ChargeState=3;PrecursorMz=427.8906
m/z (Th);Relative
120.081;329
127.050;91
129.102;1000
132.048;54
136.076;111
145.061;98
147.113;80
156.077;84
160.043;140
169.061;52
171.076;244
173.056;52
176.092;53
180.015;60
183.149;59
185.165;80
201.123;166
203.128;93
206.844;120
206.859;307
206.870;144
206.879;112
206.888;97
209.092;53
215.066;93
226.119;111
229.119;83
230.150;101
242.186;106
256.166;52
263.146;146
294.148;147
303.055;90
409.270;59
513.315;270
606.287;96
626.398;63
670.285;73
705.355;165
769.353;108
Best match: DGVIKVFNDM(ox)K
Assignment confidence: leaning, 80%
Assigned peaks: 120.081 [imm(F)], 129.102 [y1-H2O+], 145.061 [a2+], 147.113 [y1+], 173.056 [b2+], 230.150 [y2-CH4SO+], 294.148 [y2+], 606.287 [y5-CH4SO+], 670.285 [y5+], 705.355 [y6-CH4SO+], 769.353 [y6+]

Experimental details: This sample is of Homo sapiens origin. Sample conditions: material: organoid conditioned medium; treatment: forskolin; dose: 10 µM; time: 24 h secretion after 5 days differentiation; extract: 10 kDa filtrate, endogenous peptides. enzyme=trypsin. The mass spectrometer used was Q Exactive HF, with HCD as the fragmentation method.